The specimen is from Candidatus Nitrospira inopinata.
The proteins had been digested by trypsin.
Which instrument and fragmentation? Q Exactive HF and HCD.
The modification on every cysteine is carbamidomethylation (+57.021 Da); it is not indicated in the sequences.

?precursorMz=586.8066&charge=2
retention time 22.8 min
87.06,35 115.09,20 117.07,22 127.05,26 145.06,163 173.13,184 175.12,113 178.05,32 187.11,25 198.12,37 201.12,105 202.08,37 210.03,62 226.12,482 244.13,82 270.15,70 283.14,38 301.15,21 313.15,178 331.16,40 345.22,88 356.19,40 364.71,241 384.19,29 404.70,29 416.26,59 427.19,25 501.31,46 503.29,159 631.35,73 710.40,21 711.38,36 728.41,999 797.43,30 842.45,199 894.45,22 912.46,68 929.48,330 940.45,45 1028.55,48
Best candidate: [+43.0058]-TVSNPQSAGLR
Conf.: fairly confident, 90%
Modified residues: carbamylation on the N-terminus
Chemical formula: C47H81N17O18
Calculated mass: 1171.5945 Da
Source protein: Ysc84 actin-binding domain-containing protein (NITINOP_0833, A0A0S4KR67)
Position in protein: 213-223
Organism: Candidatus Nitrospira
Stretches of unproven order: G9-L10
Fragment matches:
mz,ion
87.06,immonium N
117.07,a1
145.06,b1
175.12,y1
187.11,VS internal
202.08,SN internal
226.12,b2-H2O
244.13,b2
283.14,VSN-H2O internal
301.15,VSN internal
313.15,b3-H2O
331.16,b3
345.22,y3
356.19,y7-NH3++
364.71,y7++
384.19,PQSA internal
416.26,y4
427.19,b4-H2O
503.29,y5
631.35,y6
710.40,y7-H2O
711.38,y7-NH3
728.41,y7
842.45,y8
912.46,y9-NH3
929.48,y9
1028.55,y10